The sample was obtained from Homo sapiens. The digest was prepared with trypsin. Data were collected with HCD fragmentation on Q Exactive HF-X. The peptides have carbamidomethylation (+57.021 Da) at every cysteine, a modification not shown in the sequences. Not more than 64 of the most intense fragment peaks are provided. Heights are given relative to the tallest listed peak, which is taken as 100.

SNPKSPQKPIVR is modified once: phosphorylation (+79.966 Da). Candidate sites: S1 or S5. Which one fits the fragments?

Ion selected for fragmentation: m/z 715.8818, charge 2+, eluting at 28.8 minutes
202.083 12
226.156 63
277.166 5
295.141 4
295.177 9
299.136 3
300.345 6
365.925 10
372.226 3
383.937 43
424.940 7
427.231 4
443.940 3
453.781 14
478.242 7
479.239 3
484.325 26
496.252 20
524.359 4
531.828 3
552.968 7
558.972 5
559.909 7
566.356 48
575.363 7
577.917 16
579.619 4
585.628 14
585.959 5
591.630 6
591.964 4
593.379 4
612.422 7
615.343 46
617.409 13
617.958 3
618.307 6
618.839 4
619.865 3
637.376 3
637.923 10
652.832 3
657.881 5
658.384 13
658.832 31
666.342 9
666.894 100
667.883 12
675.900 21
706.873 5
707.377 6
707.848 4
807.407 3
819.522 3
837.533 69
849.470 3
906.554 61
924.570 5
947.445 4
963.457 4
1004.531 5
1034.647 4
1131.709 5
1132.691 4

site: S5 | peptide: SNPKS(+79.97)PQKPIVR. The observation of b2 at 202.083, y10++ at 615.343 and y8 at 1004.531 is consistent with S5 and inconsistent with S1.

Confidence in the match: 0.99
Peak assignments:
  666.89 p-H3PO4++
  837.53 y7
  226.16 internal PK
  906.55 y8-H3PO4
  566.36 y10-H3PO4++
  615.34 y10++
  484.33 y4
  496.25 b5-H3PO4
  453.78 y8-H3PO4++
  202.08 b2
  612.42 y5
  707.38 p-H2O++ 13C
  1004.53 y8
  1131.71 y10-H3PO4
  706.87 p-H2O++
  427.23 b4
  1034.65 y9-H3PO4
  947.45 b8
  299.14 b3